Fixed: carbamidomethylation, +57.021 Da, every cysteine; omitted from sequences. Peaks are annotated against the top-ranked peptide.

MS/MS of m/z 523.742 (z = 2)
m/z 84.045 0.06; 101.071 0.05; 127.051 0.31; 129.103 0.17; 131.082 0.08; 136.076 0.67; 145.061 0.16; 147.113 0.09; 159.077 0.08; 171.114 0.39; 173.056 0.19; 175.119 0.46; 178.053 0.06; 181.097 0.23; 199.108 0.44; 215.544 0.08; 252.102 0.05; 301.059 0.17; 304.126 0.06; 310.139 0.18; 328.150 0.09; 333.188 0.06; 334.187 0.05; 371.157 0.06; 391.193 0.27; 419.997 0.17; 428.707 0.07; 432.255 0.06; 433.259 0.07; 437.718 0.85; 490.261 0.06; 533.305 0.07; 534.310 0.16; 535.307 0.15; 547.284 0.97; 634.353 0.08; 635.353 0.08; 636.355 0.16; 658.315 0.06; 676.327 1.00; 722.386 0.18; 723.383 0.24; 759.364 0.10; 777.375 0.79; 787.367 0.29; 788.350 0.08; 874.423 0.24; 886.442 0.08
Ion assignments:
mz,ion
84.045,Imm-E-H2O
145.061,a2
171.114,internal PT-CO
173.056,b2
175.119,y1
181.097,internal PT-H2O
199.108,internal PT
310.139,internal PTE-H2O
328.150,internal PTE
371.157,b4
391.193,y3
437.718,y8 2+
490.261,y4
547.284,y5
658.315,y6-H2O
676.327,y6
759.364,y7-H2O
777.375,y7
874.423,y8
Peptide matches:
  GDPTEGVTDR 99%
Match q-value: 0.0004
Taxon: Homo sapiens
Cleavage: one end was not made by the enzyme
Stretches of unproven order: G1-D2, T8-D9

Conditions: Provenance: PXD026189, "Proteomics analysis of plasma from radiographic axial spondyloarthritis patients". The material is from Homo sapiens. Recorded for this sample: material: depleted plasma; treatment: adalimumab; clinical group: axial spondyloarthritis, responder. Enzyme: trypsin. The data come from Q Exactive HF.